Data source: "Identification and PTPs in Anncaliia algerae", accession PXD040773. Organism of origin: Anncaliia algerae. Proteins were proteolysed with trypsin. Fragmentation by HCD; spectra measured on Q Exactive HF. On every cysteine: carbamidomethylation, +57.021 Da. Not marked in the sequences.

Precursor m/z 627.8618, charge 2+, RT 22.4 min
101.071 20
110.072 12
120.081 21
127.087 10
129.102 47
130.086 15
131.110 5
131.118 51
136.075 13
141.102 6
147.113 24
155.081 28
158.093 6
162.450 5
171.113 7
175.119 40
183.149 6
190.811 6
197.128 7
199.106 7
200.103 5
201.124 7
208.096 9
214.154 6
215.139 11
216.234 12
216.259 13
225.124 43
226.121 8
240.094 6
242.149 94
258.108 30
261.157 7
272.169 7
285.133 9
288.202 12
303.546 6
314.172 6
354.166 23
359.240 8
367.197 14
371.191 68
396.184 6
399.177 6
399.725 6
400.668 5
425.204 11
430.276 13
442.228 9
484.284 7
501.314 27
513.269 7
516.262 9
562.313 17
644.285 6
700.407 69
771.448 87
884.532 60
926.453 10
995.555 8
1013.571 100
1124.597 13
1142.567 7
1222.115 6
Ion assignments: 175.119 is y1 +R; 288.202 is y2 +L; 359.240 is y3 +A; 430.276 is y4 +A; 501.314 is y5 +A; 700.407 is y7 +AQ; 771.448 is y8 +A; 884.532 is y9 +L; 1013.571 is y10 +E; 242.149 is b2 +IQ; 371.191 is b3 +E; 158.093 is y1-NH3; 995.555 is y10-H2O; 1124.597 is y11-NH3; 562.313 is y11-H2O^2+; 225.124 is b2-NH3; 354.166 is b3-NH3; 214.154 is a2; 200.103 is internal AQ; 258.108 is internal QE; 314.172 is internal ELA; 442.228 is internal QELA; 101.071 is imm. Q
Rank 1: IQELAAQAAALR 99%
Mods: none; Elemental formula: C54H95N17O17; Precursor mass error: -0.1 ppm; Matched intensity: 62%; Protein match: Large ribosomal subunit protein eL19 domain-containing protein (H312_03540, A0A059EW13); Protein positions: 152-163; Species: Anncaliia algerae; Order not shown by the fragments: I1-Q2, A6-Q7